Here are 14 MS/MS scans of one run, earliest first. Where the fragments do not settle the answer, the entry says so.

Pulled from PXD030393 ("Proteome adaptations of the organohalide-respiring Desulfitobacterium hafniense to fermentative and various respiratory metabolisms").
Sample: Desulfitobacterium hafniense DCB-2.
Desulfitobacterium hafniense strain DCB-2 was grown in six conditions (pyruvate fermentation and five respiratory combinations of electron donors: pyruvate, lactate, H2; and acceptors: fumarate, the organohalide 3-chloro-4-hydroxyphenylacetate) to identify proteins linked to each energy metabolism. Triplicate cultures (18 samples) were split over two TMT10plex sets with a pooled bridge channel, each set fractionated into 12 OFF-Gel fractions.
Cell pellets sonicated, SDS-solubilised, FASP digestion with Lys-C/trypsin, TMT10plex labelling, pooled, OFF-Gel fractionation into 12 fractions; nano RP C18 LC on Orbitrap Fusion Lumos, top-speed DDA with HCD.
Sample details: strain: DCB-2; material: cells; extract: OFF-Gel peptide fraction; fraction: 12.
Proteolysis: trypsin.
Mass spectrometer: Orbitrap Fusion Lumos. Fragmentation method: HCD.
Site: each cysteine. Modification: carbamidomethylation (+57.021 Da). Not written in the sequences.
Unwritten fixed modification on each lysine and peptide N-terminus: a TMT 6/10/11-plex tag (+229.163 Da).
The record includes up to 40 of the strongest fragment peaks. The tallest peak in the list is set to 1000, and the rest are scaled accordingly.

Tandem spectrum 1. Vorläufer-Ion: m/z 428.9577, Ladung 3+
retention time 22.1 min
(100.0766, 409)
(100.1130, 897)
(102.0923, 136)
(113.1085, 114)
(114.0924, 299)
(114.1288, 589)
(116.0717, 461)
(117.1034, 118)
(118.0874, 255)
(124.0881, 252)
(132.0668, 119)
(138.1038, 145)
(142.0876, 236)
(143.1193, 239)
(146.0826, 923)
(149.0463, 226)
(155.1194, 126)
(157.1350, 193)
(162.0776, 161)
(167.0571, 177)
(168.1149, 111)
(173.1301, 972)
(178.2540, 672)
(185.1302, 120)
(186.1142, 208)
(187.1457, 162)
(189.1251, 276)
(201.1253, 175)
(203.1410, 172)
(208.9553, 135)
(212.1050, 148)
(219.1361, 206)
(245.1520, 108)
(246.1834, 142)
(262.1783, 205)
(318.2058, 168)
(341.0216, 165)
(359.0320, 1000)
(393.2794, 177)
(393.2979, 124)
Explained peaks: no assignments
Likeliest peptide: no confident match

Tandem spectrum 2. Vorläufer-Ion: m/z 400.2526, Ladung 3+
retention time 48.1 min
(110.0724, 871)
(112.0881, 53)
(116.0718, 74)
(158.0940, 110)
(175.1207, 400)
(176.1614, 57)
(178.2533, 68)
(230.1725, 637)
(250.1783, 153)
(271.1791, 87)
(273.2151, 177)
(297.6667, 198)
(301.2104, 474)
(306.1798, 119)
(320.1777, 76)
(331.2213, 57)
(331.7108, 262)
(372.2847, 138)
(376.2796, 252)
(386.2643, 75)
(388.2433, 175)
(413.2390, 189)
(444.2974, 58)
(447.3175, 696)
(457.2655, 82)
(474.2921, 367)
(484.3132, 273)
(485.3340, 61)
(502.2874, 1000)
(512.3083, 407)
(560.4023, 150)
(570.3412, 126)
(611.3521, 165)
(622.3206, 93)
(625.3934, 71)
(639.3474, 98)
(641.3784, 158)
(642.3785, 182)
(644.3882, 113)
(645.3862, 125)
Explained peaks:
376.28	y1
447.32	y2
560.40	y3
331.22	b1
388.24	b2
502.29	b3
639.35	b4
320.18	b4 2+
622.32	b4-NH3
474.29	a3
611.35	a4
110.07	immonium H
230.17	cleaved tag
Likeliest peptide: TGNHLAK (confidence 90%)
Molecular formula: C47[13C]8H93N13[15N]2O14; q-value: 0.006

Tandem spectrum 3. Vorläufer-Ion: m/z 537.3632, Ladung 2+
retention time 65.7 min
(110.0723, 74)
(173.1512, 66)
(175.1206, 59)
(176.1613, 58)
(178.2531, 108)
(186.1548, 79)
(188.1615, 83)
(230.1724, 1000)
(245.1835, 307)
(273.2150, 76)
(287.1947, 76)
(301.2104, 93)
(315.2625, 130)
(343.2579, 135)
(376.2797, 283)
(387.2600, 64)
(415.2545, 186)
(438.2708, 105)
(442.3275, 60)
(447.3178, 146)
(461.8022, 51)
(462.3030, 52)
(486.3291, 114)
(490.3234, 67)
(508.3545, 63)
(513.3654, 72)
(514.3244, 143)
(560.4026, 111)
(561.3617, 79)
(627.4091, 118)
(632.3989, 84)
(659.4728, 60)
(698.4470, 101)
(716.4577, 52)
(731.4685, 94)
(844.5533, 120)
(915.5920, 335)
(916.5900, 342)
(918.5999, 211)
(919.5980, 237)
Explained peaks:
376.28	y1
490.32	y3
561.36	y4
632.40	y5
731.47	y6
343.26	b1
442.33	b2
513.37	b3
698.45	b6
315.26	a1
230.17	cleaved tag
Likeliest peptide: IVAAGGK (confidence 80%)

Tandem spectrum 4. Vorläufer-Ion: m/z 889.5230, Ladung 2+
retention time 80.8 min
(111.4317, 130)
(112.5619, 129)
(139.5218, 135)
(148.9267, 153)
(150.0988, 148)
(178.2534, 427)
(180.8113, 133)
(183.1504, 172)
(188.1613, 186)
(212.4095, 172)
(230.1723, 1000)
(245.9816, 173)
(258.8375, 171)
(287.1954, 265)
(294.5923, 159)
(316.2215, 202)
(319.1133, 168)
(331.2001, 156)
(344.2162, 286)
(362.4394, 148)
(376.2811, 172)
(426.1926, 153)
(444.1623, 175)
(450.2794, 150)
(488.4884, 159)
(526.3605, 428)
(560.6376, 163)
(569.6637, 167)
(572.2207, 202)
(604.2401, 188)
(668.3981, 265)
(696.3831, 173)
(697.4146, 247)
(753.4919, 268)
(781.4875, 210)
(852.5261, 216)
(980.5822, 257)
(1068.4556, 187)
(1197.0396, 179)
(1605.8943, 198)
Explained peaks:
376.28	y1
697.41	y4
287.20	b1
344.22	b2
668.40	b6
781.49	b7
852.53	b8
980.58	b9
316.22	a2
753.49	a7
230.17	cleaved tag
Likeliest peptide: GGPIGGLAQTGTYK (confidence 95%)
Molecular formula: C74[13C]8H134N18[15N]2O23; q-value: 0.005

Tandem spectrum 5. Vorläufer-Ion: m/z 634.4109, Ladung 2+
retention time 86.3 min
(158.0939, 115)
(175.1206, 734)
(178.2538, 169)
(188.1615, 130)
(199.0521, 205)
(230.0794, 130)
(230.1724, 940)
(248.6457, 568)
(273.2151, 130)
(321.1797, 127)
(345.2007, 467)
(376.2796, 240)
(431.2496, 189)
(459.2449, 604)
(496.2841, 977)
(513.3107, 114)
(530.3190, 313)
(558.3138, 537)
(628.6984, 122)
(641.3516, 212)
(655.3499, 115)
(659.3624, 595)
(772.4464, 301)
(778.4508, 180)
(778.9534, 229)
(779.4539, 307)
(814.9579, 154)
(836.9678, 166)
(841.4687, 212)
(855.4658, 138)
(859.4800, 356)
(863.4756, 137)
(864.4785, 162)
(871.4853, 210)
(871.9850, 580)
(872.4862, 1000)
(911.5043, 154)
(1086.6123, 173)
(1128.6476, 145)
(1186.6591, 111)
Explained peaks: no assignments
Likeliest peptide: no reliable match

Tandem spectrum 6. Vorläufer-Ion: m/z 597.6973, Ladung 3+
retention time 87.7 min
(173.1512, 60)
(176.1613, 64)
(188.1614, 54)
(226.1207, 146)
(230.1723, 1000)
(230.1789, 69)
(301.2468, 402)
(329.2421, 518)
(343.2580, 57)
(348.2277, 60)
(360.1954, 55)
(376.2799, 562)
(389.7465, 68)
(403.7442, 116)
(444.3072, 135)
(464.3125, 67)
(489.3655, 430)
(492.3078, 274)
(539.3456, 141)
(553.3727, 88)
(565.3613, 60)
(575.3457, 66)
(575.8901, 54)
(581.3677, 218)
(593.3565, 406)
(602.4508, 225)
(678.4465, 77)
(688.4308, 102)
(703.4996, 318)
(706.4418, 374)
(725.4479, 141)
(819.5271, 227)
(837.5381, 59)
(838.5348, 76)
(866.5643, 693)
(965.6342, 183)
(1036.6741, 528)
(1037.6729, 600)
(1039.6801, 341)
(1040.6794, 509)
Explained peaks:
376.28	y1
539.35	y2
725.45	y4
838.53	y5
343.26	b1
444.31	b2
581.37	b3
403.74	b5 2+
553.37	a3
230.17	cleaved tag
Likeliest peptide: LTHPQFLSVYK (confidence 98%)
Molecular formula: C80[13C]8H137N17[15N]2O20; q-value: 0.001

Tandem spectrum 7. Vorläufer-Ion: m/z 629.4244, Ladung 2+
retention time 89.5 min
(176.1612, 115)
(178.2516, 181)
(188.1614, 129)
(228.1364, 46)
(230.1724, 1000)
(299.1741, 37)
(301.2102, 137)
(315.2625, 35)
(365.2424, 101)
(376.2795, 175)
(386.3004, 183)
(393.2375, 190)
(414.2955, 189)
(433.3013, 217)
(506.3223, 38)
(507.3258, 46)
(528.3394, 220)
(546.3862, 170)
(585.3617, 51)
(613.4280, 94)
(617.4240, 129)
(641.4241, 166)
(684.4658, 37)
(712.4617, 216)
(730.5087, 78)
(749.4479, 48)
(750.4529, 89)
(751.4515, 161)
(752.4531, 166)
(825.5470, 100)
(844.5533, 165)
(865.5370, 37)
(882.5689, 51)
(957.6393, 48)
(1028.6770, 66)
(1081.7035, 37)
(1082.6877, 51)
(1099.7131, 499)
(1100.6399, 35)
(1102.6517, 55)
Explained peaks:
376.28	y1
433.30	y2
546.39	y3
617.42	y4
730.51	y5
957.64	y7
301.21	b1
528.34	b3
641.42	b4
712.46	b5
825.55	b6
882.57	b7
865.54	b7-NH3
613.43	a4
684.47	a5
230.17	cleaved tag
Likeliest peptide: AVQLAIGK (confidence 35%); or AVQLIAGK (confidence 35%)

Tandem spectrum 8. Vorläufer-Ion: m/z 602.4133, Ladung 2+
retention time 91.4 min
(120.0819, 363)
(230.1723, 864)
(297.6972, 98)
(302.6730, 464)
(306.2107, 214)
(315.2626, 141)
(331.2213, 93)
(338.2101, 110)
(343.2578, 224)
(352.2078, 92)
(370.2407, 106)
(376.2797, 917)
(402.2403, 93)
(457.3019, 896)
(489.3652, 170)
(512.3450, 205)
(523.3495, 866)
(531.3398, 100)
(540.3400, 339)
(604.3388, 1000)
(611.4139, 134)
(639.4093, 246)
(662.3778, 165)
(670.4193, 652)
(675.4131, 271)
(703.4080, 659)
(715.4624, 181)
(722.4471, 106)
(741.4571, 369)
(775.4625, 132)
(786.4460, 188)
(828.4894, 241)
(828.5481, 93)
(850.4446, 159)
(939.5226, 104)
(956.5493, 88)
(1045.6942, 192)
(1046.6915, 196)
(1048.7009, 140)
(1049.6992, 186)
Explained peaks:
376.28	y1
489.37	y2
331.22	b1
531.34	b3
715.46	b5
828.55	b6
230.17	cleaved tag
Likeliest peptide: TLSAILK (confidence 50%)
Another precursor seems to contribute: INM[+15.9949]VM[+15.9949]QSAFFK (3+), giving b2 457.30, y2 523.35, b3 604.34, y3 670.42, b4 703.41, y4 741.46, y5 828.49, b5 850.44, y6 956.55

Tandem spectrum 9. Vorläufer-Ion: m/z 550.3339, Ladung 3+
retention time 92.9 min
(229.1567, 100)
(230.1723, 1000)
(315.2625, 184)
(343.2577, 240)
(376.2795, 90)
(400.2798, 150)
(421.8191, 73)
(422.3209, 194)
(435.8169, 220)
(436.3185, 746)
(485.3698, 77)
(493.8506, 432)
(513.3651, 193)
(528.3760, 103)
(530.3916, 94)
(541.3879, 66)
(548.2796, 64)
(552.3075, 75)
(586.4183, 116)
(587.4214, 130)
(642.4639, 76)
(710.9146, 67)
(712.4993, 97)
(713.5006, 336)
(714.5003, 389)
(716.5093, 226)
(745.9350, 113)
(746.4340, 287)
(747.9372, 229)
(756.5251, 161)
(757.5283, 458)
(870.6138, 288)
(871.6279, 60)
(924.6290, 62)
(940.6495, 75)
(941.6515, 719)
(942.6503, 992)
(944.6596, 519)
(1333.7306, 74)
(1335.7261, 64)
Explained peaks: no assignments
Likeliest peptide: unassigned

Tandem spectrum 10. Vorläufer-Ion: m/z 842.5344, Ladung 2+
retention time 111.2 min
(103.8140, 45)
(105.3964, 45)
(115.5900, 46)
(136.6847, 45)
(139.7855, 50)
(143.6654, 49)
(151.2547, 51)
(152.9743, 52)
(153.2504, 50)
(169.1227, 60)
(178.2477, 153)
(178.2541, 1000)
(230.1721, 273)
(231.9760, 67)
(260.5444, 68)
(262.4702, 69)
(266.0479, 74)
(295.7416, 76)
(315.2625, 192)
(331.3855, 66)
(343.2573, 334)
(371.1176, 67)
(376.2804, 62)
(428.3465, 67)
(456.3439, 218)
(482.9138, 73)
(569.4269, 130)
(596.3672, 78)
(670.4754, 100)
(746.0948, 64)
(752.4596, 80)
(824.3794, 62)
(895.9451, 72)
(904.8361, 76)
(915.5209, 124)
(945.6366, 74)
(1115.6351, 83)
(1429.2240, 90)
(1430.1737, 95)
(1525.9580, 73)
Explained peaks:
376.28	y1
596.37	y3
752.46	y5
915.52	y6
1115.64	y8
343.26	b1
456.34	b2
569.43	b3
670.48	b4
315.26	a1
428.35	a2
230.17	cleaved tag
Likeliest peptide: IILTVYGVGYK (confidence 98%)
Molecular formula: C76[13C]8H136N14[15N]2O19; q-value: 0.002

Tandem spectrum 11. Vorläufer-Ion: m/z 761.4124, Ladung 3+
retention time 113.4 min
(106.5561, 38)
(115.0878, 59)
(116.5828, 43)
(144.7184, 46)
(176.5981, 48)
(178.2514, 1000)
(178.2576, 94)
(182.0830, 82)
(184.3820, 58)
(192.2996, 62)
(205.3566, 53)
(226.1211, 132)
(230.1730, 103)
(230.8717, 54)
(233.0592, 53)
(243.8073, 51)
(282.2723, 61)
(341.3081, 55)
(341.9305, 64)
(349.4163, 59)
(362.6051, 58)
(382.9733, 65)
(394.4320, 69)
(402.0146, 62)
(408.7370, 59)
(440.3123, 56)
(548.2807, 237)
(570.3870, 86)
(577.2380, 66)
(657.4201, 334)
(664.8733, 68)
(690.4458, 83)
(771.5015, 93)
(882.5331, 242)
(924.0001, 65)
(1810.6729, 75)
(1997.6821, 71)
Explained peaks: no assignments
Likeliest peptide: not identified

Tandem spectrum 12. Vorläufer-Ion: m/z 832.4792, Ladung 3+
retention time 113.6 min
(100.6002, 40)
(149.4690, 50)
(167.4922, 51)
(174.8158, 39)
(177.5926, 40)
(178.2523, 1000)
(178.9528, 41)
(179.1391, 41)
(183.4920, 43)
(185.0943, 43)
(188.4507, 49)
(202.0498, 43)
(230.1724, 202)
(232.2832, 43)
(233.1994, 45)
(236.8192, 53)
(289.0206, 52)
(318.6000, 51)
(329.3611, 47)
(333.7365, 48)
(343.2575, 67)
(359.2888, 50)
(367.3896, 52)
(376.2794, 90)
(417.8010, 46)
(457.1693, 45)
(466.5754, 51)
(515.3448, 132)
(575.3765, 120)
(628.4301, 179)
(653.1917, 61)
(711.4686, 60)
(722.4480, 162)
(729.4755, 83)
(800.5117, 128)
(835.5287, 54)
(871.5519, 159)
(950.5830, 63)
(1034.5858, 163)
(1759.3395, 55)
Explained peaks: no assignments
Likeliest peptide: no confident match

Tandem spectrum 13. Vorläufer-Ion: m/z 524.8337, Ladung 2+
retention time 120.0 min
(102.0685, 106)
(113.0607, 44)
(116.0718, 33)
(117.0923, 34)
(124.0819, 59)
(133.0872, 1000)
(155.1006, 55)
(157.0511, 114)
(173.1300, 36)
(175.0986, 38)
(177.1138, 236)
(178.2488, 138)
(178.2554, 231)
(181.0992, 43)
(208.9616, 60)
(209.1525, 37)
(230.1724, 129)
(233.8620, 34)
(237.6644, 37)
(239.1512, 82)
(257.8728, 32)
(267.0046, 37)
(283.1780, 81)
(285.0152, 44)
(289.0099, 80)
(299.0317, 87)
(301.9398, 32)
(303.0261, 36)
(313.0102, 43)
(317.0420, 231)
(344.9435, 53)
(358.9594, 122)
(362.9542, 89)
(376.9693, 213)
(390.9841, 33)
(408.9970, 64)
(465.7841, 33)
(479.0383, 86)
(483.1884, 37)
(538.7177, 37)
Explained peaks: no assignments
Likeliest peptide: not identified

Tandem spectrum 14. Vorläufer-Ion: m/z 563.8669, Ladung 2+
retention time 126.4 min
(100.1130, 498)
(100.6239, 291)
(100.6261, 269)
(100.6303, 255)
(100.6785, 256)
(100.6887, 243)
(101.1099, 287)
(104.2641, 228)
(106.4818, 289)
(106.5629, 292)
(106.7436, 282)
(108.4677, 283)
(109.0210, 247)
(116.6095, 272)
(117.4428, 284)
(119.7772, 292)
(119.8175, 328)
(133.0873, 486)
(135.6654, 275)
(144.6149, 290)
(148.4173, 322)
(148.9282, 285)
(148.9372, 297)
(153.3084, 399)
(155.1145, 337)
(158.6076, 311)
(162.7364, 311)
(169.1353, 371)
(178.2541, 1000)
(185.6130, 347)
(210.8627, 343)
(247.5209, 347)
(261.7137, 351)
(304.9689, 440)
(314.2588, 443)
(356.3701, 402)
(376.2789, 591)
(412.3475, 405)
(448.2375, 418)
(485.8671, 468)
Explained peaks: no assignments
Likeliest peptide: no reliable match